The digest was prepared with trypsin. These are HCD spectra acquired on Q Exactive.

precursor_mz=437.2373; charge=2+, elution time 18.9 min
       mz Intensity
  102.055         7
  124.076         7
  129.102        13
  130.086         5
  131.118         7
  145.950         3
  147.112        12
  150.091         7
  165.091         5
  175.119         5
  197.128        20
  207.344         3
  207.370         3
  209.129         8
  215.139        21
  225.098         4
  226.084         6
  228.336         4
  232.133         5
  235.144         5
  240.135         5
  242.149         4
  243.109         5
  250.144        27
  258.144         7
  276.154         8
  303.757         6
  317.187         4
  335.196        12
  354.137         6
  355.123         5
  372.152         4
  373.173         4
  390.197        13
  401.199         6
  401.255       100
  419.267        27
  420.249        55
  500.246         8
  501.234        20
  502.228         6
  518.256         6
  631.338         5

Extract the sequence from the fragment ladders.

Precursor (2+) at m/z 437.2373: neutral mass 872.460 Da.

y ladder as read from the C-terminus, with water plus a proton (19.018) as the base:
y1 147.112: +128.094 = K
y2 276.154: +129.042 = E
y3 390.197: +114.043 = N
y4 518.256: +128.059 = Q
y5 631.338: +113.082 = L/I
From the last y ion to the whole peptide (MH+): 242.13 = a gap consistent with E + L/I, or K + N

That gives [242.13 Da]LQNEK; these steps do not settle the rest. L = Leu or Ile.

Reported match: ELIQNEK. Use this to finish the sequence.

242.13: EL, 242.127 by calculation
The whole peptide comes to 872.460 Da, against 872.460 measured.

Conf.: confident, 99%
Labelled peaks:
ion	m/z
y1	147.11
y2	276.15
y3	390.20
y4	518.26
y5	631.34
y1-H2O	129.10
y1-NH3	130.09
y2-H2O	258.14
y3-NH3	373.17
y4-H2O	500.25
y4-NH3	501.23
a1	102.06
a2	215.14
int QNE-H2O	354.14
int QNE	372.15